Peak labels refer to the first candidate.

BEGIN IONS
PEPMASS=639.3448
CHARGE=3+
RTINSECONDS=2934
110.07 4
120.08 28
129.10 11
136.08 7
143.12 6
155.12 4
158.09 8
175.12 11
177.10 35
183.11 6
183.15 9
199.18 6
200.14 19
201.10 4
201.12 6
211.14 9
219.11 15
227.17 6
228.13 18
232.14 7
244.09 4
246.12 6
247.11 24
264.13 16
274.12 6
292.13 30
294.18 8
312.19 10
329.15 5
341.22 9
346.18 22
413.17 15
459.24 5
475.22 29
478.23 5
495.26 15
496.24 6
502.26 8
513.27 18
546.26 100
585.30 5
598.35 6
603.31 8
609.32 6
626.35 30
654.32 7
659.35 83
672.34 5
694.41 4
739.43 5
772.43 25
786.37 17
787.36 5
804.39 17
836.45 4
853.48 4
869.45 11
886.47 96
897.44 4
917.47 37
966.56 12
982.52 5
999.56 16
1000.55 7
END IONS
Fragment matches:
  175.12 y1
  232.14 y2
  346.18 y3
  475.22 y4
  546.26 y5
  659.35 y6
  772.43 y7
  886.47 y8
  999.56 y9
  292.13 b2
  502.26 b4
  603.31 b5
  804.39 b7
  917.47 b8
  158.09 y1-17
  329.15 y3-17
  869.45 y8-17
  274.12 b2-18
  585.30 b5-18
  672.34 b6-18
  786.37 b7-18
  787.36 b7-17
  177.10 a1
  264.13 a2
  183.15 int. PL-28
  199.18 int. LI-28
  200.14 int. NL-28
  211.14 int. PL
  227.17 int. LI
  228.13 int. NL
  244.09 int. EN
  294.18 int. PLT-18
  312.19 int. PLT
  341.22 int. NLI
  513.27 int. PLTSN
  626.35 int. PLTSNL
  120.08 imm F
Peptide call: (cam)-FSPLTSNLINLLAENGR
Probability: 60%
Close rivals: nothing close
Precursor neutral mass: 1915.013 Da

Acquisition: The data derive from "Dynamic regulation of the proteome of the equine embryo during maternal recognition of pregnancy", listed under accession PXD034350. The sample was obtained from Equus caballus. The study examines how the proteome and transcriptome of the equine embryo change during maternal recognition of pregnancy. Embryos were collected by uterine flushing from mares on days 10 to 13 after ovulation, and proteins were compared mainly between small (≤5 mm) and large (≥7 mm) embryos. The digesting enzyme was trypsin. Data were collected with HCD fragmentation on Q Exactive HF.